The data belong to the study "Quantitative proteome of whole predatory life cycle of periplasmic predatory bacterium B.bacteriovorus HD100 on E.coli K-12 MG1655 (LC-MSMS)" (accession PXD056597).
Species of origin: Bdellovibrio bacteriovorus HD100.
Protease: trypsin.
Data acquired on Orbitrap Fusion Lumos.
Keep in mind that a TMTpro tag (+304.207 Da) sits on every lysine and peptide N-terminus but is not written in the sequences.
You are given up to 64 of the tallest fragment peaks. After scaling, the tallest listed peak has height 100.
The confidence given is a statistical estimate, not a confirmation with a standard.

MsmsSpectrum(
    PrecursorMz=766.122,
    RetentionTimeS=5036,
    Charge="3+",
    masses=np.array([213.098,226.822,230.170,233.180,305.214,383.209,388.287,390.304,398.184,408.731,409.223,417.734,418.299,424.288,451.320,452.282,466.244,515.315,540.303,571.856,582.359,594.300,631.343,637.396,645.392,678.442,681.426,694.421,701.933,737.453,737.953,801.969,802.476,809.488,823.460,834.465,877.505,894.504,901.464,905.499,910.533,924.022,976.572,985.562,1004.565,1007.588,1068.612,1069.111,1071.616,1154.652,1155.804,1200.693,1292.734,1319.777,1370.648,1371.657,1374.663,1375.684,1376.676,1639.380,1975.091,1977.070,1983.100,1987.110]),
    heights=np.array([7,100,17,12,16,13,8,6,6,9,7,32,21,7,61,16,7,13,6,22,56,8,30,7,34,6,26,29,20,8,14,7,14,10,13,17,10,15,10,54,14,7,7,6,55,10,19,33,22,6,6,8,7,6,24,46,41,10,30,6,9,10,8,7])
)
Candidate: YKELFLAEGWK, 0.99
Mods: only the fixed ones | Elemental formula: C92[13C]21H173N17[15N]6O26 | Theoretical neutral mass: 2295.3449 Da | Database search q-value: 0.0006 | Residues the ladder does not order: Y1-E3
Identified fragments:
305.214,whole tag
451.320,y1+
515.315,b3++
571.856,b4++
637.396,y2+
645.392,b5++
694.421,y3+
701.933,b6++
737.453,b7++
737.953,b7++ isotope
801.969,b8++
823.460,y4+
894.504,y5+
1007.588,y6+
1154.652,y7+
Further peaks fit a co-eluting peptide: LTGSNGAVPVWTQVMK, charge 3, m/z 766.10; its peaks: y2+ 582.359, y3+ 681.426, y4+ 809.488, b6+ 834.465, b7+ 905.499, y5+ 910.533, b8+ 1004.565, b10+ 1200.693, y8+ 1292.734